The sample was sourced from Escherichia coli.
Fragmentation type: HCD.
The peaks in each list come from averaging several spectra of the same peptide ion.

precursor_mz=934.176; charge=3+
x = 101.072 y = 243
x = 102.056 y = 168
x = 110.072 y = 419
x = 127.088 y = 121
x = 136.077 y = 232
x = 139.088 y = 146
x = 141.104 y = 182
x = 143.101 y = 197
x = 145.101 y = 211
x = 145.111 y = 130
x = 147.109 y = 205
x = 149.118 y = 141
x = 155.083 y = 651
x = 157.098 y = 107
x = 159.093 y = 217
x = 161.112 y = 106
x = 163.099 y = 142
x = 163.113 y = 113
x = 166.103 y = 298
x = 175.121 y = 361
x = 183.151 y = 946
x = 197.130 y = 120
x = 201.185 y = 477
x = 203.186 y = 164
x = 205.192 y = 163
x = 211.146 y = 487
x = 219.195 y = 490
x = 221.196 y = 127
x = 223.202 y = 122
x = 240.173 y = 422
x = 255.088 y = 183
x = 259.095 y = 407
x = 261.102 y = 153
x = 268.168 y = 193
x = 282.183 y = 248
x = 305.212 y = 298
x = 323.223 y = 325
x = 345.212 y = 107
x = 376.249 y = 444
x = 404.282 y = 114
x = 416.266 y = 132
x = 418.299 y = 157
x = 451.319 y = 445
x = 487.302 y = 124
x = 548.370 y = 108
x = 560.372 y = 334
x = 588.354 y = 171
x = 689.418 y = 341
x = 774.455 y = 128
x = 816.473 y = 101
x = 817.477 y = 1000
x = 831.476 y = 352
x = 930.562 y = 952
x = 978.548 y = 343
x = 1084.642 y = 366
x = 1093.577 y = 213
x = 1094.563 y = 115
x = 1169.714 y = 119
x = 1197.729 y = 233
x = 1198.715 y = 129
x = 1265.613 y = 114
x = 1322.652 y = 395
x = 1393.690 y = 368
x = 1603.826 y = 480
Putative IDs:
- [+304.2054]-ALAEQLPGIPIAGGDDFGSVTAGLAR, probability 0.99
Modifications: an iTRAQ 8-plex tag on the N-terminus
Calculated mass: 2799.5074 Da
Bond coverage: 18 of 25
Species: Escherichia coli
Matched peaks: immonium Q 101.072, immonium E 102.056, y(1) 175.121, internal-LPG 268.168, internal-PIA 282.183, whole tag 305.212, b(1) 376.249, y(4) 416.266, y(5) 487.302, b(3) 560.372, y(6) 588.354, b(4) 689.418, y(8) 774.455, b(5) 817.477, y(9) 831.476, b(6) 930.562, y(10) 978.548, b(8) 1084.642, y(11) 1093.577, y(11) 13C 1094.563, b(9) 1197.729, b(9) 13C 1198.715, y(13) 1265.613, y(14) 1322.652, y(15) 1393.690, y(17) 1603.826